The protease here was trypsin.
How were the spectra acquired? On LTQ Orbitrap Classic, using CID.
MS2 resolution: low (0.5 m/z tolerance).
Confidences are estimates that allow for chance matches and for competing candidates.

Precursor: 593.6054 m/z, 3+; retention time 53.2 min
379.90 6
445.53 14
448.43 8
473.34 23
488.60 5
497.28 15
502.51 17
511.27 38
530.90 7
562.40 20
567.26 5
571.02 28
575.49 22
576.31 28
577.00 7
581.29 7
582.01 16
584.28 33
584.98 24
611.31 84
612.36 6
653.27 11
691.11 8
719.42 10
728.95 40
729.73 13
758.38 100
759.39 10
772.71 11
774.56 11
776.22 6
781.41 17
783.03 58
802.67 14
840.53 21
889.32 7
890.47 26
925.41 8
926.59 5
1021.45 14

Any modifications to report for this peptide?
Negative.

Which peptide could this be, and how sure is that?
VDYKGGVGNMFYDDAK
Est. probability: 99%

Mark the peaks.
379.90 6 ?
445.53 14 y7 2+ or b9 2+
448.43 8 y4
473.34 23 ?
488.60 5 ?
497.28 15 ?
502.51 17 y8 2+ or b10-H2O 2+
511.27 38 b10 2+
530.90 7 y9 2+
562.40 20 ?
567.26 5 ?
571.02 28 ?
575.49 22 ?
576.31 28 ?
577.00 7 ?
581.29 7 ?
582.01 16 ?
584.28 33 ?
584.98 24 b11 2+
611.31 84 y5
612.36 6 y5 isotope
653.27 11 ?
691.11 8 ?
719.42 10 b7
728.95 40 ?
729.73 13 ?
758.38 100 y6
759.39 10 y6 isotope
772.71 11 ?
774.56 11 ?
776.22 6 b8
781.41 17 b14 2+
783.03 58 y14 2+
802.67 14 ?
840.53 21 y15 2+
889.32 7 y7
890.47 26 b9
925.41 8 ?
926.59 5 ?
1021.45 14 b10

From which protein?
Porin (ERS852557_01245, A0A174PPS0), residues 357 to 372 (other genes whose proteins hold it: 2).

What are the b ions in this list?
b7, b8, b9, b10, b11 and b14.

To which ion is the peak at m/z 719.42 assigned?
Peak at m/z 719.42, assigned b7: the first 7 residues (VDYKGGV), charge 1+.

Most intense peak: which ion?
That peak, m/z 758.38, is y6: the last 6 residues (FYDDAK), charge 1+.